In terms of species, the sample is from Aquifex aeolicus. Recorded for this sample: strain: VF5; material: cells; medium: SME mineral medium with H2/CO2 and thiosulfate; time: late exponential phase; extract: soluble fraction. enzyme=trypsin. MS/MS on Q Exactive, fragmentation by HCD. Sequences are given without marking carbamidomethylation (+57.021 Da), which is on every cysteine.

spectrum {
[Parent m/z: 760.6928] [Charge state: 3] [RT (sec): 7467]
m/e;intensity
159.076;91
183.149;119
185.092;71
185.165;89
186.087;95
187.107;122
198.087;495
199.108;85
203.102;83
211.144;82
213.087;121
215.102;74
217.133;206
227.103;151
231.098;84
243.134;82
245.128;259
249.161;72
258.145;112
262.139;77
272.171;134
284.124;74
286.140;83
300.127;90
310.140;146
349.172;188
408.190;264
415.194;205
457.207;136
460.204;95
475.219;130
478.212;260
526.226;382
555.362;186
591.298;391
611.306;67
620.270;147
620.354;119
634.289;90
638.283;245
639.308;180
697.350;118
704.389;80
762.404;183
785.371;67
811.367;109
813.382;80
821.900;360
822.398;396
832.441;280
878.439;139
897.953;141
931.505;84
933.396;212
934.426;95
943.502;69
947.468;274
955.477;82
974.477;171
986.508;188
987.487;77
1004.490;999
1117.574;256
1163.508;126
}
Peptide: ETPFYPEGGGQIGDAGIIESDK
P(correct): 0.99
Theoretical neutral mass: 2279.0594 Da
Precursor error: -1.2 ppm
Backbone bonds with an ion: 12 of 21
Observed mass: 2279.057 Da
Residues the ladder does not order: E1-T2, P3-F4, P6-Q11, A15-G16, D21-K22
Matched peaks:
- GQ internal, 186.087
- TP internal, 199.108
- a2+, 203.102
- b2-H2O+, 213.087
- PF-CO internal, 217.133
- PE internal, 227.103
- b2+, 231.098
- IE internal, 243.134
- PF internal, 245.128
- y2+, 262.139
- PEG internal, 284.124
- IGD internal, 286.140
- b3-H2O+, 310.140
- y3+, 349.172
- PFY internal, 408.190
- b4-H2O+, 457.207
- y4-H2O+, 460.204
- b4+, 475.219
- y4+, 478.212
- PEGGGQ internal, 526.226
- y5+, 591.298
- b5-H2O+, 620.270
- PFYPE internal, 634.289
- b5+, 638.283
- y6+, 704.389
- y17-NH3++, 813.382
- y17++, 821.900
- y17++ isotope, 822.398
- y8+, 832.441
- y9+, 947.468
- y10+, 1004.490
- y11+, 1117.574
- b11+, 1163.508